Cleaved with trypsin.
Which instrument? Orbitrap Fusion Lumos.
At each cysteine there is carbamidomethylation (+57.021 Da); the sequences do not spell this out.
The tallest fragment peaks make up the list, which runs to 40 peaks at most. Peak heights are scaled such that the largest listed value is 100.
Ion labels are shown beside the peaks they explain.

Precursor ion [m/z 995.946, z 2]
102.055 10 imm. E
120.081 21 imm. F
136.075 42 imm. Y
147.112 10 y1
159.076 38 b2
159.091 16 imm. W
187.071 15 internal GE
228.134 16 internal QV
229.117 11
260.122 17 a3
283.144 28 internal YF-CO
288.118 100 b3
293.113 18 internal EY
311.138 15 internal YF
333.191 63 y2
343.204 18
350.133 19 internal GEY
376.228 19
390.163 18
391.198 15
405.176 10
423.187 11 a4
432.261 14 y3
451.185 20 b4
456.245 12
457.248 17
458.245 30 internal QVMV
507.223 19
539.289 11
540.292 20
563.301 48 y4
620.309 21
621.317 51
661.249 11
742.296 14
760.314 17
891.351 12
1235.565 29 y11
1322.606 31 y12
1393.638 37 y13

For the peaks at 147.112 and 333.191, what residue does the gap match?
Here the gap is 186.079, a match for tryptophan (W) with its residue mass of 186.079.

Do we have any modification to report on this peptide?
None to report.

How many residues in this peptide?
18 amino acid residues.

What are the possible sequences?
TGEYFASGGSDEQVMVWK
Match confidence: 0.99

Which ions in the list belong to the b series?
b2, b3 and b4.